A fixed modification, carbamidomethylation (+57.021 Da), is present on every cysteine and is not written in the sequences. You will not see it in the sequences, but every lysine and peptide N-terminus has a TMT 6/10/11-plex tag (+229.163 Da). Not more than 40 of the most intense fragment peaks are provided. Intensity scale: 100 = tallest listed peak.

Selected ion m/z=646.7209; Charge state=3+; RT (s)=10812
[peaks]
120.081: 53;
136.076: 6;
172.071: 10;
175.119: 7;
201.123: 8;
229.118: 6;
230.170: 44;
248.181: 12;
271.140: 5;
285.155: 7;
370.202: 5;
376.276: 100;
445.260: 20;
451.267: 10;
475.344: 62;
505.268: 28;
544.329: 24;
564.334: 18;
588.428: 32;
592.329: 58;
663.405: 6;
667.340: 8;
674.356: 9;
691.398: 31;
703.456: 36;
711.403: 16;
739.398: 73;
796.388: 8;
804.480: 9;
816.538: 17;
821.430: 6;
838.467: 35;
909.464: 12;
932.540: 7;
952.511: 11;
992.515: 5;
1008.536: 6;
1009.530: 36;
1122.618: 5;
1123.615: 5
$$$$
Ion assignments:
y1+ 376.276
y2+ 475.344
y3+ 588.428
y4+ 703.456
y5+ 816.538
b2+ 445.260
b3+ 592.329
b4+ 739.398
b5+ 838.467
b6+ 952.511
b7+ 1009.530
b8+ 1122.618
a3+ 564.334
a4+ 711.403
int. NG 172.071
int. LD-CO 201.123
int. LD 229.118
int. VNG 271.140
int. NGL 285.155
Imm-F 120.081
intact tag 230.170
b8+ 13C 1123.615
ID: TNFFVNGLLDLVK - 0.99
Monoisotopic mass: 1937.1392 Da
Precursor mass error: +0.9 ppm
Intensity explained: 77%
Backbone bonds with an ion: 11 of 12
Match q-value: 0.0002
Stretches of unproven order: T1-N2

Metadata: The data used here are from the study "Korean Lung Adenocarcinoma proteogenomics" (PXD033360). The analysed material came from Homo sapiens. Protease for the digest: trypsin. Spectra from Q Exactive, fragmentation method HCD.